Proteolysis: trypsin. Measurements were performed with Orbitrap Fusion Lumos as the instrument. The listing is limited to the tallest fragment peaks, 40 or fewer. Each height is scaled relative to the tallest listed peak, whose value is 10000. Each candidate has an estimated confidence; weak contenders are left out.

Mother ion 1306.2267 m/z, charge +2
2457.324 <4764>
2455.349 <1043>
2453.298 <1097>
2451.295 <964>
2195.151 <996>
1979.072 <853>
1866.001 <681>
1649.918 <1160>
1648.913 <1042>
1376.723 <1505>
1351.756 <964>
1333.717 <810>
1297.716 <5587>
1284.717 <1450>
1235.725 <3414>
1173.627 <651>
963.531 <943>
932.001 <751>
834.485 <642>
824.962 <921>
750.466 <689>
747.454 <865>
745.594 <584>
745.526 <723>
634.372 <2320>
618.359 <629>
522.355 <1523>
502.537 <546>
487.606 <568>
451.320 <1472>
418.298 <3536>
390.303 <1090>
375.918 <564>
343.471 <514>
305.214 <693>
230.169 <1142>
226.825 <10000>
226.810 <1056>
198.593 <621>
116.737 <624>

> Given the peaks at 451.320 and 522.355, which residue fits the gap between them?
The distance between the peaks is 71.035, which fits the residue mass of alanine (A), 71.037.

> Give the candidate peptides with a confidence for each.
[+304.2071]-ISELSEGQIDTLRDEVAK[+304.2071] 99%

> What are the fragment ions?
305.214 [whole tag] | 390.303 [a1] | 418.298 [b1] | 451.320 [y1] | 522.355 [y2] | 634.372 [b3] | 747.454 [b4] | 750.466 [y4] | 824.962 [y12++] | 834.485 [b5] | 963.531 [b6] | 1235.725 [y8] | 1297.716 [parent-NH3++] | 1333.717 [y9-NH3] | 1376.723 [b10] | 1648.913 [y12] | 1649.918 [y12 M+1]

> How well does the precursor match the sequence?
The calculated m/z equals 1306.2254; accordingly, the error equals +1.0 ppm.

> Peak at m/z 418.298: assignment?
m/z 418.298 is b1: the first residue (I), charge 1+.